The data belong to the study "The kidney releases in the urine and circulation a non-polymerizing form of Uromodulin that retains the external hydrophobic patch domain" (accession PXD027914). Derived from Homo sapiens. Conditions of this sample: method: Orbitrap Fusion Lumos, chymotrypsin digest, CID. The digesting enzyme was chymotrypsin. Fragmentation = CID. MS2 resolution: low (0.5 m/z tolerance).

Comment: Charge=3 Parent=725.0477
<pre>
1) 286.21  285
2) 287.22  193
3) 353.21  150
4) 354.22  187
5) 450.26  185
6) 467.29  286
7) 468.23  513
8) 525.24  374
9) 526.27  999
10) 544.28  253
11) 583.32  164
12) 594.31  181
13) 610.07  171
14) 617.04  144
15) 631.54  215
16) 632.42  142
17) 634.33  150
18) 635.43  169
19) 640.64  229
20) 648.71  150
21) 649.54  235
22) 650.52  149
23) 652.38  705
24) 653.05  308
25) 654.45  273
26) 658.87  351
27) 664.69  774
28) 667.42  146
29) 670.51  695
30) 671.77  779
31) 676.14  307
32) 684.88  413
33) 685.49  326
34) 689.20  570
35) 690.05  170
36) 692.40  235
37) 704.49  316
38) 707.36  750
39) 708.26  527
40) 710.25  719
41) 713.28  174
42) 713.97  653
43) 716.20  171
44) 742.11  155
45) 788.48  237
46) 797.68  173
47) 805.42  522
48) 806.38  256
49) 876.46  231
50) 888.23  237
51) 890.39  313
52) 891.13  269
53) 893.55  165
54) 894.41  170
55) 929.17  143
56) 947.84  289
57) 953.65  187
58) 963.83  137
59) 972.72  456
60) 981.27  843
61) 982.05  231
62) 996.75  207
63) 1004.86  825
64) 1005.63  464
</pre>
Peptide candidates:
* VLGEAKKLNESQAPKADNNF 99%
Share of listed intensity explained: 22%
Backbone bonds with an ion: 9 of 19
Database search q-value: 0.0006
Source protein: Immunoglobulin G-binding protein A (spa, P38507)
Species: Staphylococcus aureus
Specificity: one end was not made by the enzyme
Residues the ladder does not order: V1-L2, G3-E4, A5-N9, E10-Q12, P14-K15, A16-D17
Ions assigned:
594.31 → b_17^3
649.54 → b_12^2
684.88 → b_13^2
797.68 → b_15^2
805.42 → y_7
806.38 → y_7 13C
876.46 → y_8
888.23 → y_16^2
890.39 → b_17^2
947.84 → b_18^2
953.65 → b_9
981.27 → y_18^2
1004.86 → b_19^2